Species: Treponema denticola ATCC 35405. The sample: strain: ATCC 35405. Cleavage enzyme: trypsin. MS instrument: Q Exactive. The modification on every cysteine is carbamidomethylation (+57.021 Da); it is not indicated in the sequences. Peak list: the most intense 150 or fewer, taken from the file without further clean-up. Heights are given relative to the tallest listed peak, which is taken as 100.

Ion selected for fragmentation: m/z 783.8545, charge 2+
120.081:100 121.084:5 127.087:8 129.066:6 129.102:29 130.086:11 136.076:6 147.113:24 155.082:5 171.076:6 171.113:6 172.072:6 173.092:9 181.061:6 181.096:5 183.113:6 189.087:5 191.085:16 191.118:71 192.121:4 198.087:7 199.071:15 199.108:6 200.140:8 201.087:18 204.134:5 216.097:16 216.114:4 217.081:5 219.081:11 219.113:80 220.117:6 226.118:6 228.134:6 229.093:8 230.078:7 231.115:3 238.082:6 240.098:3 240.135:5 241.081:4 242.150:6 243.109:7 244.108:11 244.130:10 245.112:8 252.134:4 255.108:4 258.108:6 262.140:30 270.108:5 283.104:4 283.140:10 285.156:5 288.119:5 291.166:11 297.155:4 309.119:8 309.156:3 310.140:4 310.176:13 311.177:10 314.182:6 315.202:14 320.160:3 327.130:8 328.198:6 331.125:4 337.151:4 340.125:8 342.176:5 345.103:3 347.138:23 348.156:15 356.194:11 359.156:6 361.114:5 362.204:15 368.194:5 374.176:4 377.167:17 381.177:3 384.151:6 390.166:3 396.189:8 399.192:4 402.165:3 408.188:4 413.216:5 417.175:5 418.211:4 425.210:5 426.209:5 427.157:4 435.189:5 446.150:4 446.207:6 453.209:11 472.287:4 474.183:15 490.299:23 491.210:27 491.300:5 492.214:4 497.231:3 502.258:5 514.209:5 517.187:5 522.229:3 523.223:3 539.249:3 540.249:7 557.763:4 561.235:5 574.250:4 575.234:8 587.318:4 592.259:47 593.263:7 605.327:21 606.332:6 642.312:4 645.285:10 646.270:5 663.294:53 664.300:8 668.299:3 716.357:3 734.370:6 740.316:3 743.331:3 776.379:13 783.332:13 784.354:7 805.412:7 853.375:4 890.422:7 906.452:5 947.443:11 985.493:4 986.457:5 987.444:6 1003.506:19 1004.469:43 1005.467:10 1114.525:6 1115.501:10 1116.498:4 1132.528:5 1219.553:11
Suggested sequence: FAESQGGNIATNDDK (confidence 99%)
Modifications: none
Intensity explained: 61%
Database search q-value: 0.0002
Protein: peptidylprolyl isomerase (TDE_1658, Q73M52)
Location: 49-63
Taxon: Treponema denticola
Neutral mass: 1565.694 Da
Order not shown by the fragments: F1-A2
What each peak is: 147.113 (y1); 262.140 (y2); 377.167 (y3); 491.210 (y4); 592.259 (y5); 663.294 (y6); 776.379 (y7); 890.422 (y8); 947.443 (y9); 1004.469 (y10); 1132.528 (y11); 1219.553 (y12); 219.113 (b2); 348.156 (b3); 435.189 (b4); 129.102 (y1-H2O); 130.086 (y1-NH3); 244.130 (y2-H2O); 359.156 (y3-H2O); 474.183 (y4-NH3); 574.250 (y5-H2O); 575.234 (y5-NH3); 645.285 (y6-H2O); 646.270 (y6-NH3); 986.457 (y10-H2O); 987.444 (y10-NH3); 1115.501 (y11-NH3); 557.763 (y11-H2O++); 417.175 (b4-H2O); 191.118 (a2); 320.160 (a3); 155.082 (AT-H2O internal); 172.072 (GN internal); 173.092 (AT internal); 189.087 (ES-CO internal); 198.087 (SQ-H2O internal); 199.071 (ES-H2O internal); 200.140 (NI-CO internal); 201.087 (AE internal); 216.097 (SQ internal); 217.081 (ES internal); 228.134 (NI internal); 229.093 (GGN internal); 230.078 (ND internal); 243.109 (QGG internal); 270.108 (AES-H2O internal); 285.156 (GNI internal); 288.119 (AES internal); 331.125 (TND internal); 342.176 (GGNI internal); 345.103 (NDD internal); 356.194 (GNIA internal); 402.165 (ESQG internal); 446.150 (TNDD internal); 120.081 (imm(F)); 121.084 (imm(F) isotope); 192.121 (a2 isotope); 220.117 (b2 isotope); 492.214 (y4 isotope); 593.263 (y5 isotope); 664.300 (y6 isotope); 1005.467 (y10 isotope); 1116.498 (y11-NH3 isotope)